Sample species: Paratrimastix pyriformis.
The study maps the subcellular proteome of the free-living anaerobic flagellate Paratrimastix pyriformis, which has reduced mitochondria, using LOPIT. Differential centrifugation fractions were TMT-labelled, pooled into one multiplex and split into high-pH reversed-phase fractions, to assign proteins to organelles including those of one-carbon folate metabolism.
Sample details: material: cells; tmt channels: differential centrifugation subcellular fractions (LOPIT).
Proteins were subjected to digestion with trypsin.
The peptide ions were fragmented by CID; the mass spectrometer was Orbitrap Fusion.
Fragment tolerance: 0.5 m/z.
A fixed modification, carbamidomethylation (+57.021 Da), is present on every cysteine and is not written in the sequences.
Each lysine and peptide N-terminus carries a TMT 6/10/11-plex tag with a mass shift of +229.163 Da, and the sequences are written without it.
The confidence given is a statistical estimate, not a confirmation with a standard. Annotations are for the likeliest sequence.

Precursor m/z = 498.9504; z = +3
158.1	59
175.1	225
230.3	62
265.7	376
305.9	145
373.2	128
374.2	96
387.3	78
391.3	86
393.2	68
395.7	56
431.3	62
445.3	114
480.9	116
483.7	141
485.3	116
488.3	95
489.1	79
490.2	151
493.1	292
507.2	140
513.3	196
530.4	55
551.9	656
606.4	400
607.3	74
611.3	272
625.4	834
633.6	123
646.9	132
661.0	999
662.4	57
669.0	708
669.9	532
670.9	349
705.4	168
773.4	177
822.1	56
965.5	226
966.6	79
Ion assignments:
661.0 → b10++
625.4 → b9++
551.9 → b8++
606.4 → y5+
265.7 → b3++
493.1 → prec-H2O+++
965.5 → y8+
175.1 → y1+
513.3 → b3-NH3+
773.4 → b5-NH3+
705.4 → y6+
490.2 → y4-NH3+
483.7 → y8++
507.2 → y4+
445.3 → b6++
966.6 → y8+ M+1
607.3 → y5+ M+1
393.2 → y3+
158.1 → y1-NH3+
395.7 → b5++
530.4 → b3+
Match: SGRPYVVNFAR, 0.99
Modified residues: only the fixed ones
Elemental formula: C65[13C]4H108N19[15N]O17
Calculated mass: 1493.8306 Da
Error: -0.8 ppm
Intensity explained: 63%
Bonds covered: 7 of 10
From protein: Phospholipid/glycerol acyltransferase domain-containing protein (PAPYR_51, A0ABQ8UUR6)
Taxon: Paratrimastix pyriformis
Observed mass: 1493.829 Da
Residues the ladder does not order: S1-R3, P4-Y5